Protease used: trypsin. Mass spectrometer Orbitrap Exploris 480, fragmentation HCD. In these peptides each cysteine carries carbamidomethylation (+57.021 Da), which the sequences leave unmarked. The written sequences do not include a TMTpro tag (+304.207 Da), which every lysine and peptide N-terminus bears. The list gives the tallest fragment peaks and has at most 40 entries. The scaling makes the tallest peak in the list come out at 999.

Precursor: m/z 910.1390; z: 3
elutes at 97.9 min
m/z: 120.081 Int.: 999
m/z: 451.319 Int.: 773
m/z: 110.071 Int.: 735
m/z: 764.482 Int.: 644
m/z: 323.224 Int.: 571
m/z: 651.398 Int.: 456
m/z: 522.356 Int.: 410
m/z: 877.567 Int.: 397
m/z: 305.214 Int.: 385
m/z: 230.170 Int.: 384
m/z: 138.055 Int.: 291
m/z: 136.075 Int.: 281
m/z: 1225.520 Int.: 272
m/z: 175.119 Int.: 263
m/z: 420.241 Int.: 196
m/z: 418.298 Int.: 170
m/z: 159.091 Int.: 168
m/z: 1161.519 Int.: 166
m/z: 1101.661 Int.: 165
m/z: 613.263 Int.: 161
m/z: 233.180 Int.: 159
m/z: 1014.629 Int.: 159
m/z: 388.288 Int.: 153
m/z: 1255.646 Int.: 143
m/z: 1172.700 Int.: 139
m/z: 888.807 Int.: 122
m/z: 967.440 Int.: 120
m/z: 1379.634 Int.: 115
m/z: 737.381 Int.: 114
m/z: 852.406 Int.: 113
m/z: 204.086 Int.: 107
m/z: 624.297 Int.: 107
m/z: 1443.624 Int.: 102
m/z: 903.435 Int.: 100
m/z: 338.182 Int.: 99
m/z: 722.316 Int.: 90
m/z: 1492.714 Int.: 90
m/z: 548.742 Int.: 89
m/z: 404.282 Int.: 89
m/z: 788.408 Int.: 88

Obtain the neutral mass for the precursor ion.
A neutral mass of 2727.395 Da follows from (m/z − 1.00728) × 3.

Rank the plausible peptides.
{"DGM(ox)LDDEEFALASHLIEAK": 0.99}

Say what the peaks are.
m/z 110.071: H immonium
m/z 120.081: F immonium
m/z 305.214: whole tag
m/z 338.182: int SHL
m/z 420.241: b1
m/z 451.319: y1
m/z 522.356: y2
m/z 624.297: b3
m/z 651.398: y3
m/z 737.381: b4
m/z 764.482: y4
m/z 788.408: b5-CH4SO
m/z 852.406: b5
m/z 877.567: y5
m/z 888.807: parent-CH4SO+++
m/z 903.435: b6-CH4SO
m/z 967.440: b6
m/z 1014.629: y6
m/z 1101.661: y7
m/z 1161.519: b8-CH4SO
m/z 1172.700: y8
m/z 1225.520: b8
m/z 1379.634: b10-CH4SO
m/z 1443.624: b10
m/z 1492.714: b11-CH4SO

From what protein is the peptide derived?
EH domain-containing protein 2 (EHD2, Q9NZN4), residues 498 to 516.

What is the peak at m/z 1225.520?
m/z 1225.520: b8, the first 8 residues (DGMLDDEE), charge 1+.

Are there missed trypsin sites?
No, none.

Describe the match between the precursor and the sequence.
Error +1.1 ppm vs. calculated m/z 910.1380.